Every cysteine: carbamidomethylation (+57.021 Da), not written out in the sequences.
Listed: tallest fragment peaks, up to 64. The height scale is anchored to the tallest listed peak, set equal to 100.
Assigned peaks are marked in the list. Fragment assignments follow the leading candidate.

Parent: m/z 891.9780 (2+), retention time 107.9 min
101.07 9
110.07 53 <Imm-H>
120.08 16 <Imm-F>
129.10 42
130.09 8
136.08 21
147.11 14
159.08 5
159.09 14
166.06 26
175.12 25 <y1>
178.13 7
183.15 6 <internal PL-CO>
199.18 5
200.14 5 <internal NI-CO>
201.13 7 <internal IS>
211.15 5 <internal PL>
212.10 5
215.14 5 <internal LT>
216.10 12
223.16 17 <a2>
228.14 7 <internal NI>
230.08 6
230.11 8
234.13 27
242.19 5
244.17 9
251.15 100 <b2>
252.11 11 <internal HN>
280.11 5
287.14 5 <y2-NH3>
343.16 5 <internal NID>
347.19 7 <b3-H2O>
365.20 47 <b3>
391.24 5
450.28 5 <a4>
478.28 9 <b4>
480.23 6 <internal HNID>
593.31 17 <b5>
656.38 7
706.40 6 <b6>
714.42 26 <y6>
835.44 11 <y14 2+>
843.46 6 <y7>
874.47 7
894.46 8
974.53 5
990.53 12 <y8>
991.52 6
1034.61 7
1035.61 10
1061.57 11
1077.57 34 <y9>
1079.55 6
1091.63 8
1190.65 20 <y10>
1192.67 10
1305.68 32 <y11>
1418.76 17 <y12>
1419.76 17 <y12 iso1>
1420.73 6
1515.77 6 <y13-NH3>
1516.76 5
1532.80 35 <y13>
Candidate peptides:
#1 LHNIDISFEPLTVER (99%)
Modified residues: none
Elemental formula: C80H127N21O25
Theoretical neutral mass: 1781.9312 Da
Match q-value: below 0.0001
From protein: Medium-chain fatty acid-CoA ligase (FAA21, A0A1D8PJI7)
Residues: 667-681
Taxon: Candida albicans
Order not shown by the fragments: P10-E14

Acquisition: The material is from Candida albicans. Recorded for this sample: material: isolated mitochondria; extract: FASP trypsin digest. Proteolysis: trypsin. How were the spectra acquired? On LTQ Orbitrap Elite, using HCD.